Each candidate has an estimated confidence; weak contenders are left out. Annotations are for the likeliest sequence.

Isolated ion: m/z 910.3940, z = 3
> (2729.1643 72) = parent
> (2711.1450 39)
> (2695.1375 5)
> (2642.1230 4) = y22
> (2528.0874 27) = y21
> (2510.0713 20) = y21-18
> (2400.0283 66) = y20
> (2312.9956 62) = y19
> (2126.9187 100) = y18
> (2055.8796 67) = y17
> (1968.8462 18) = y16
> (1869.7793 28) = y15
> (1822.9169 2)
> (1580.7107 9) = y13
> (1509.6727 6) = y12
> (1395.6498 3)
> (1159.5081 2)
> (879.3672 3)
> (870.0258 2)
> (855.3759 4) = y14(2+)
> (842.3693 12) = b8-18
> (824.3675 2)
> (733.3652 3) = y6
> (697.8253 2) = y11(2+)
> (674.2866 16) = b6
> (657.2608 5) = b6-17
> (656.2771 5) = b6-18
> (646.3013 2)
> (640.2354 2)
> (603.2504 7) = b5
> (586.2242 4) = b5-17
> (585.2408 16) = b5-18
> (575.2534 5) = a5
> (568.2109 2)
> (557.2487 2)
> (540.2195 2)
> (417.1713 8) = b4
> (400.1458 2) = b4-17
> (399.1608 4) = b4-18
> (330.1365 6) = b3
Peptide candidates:
  SNQSWASVC[+57.0215]EADFDRQDAEVVC[+57.0215]R, probability 99%
Modified residues: carbamidomethylation on C9 and carbamidomethylation on C22; Formula: C111H169N35O42S2; Mass error: -0.1 ppm; Intensity explained: 89%; Bonds covered: 13 of 22; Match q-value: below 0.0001

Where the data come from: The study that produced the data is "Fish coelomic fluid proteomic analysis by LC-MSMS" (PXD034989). The digest was prepared with trypsin. For these measurements the instrument was timsTOF Pro.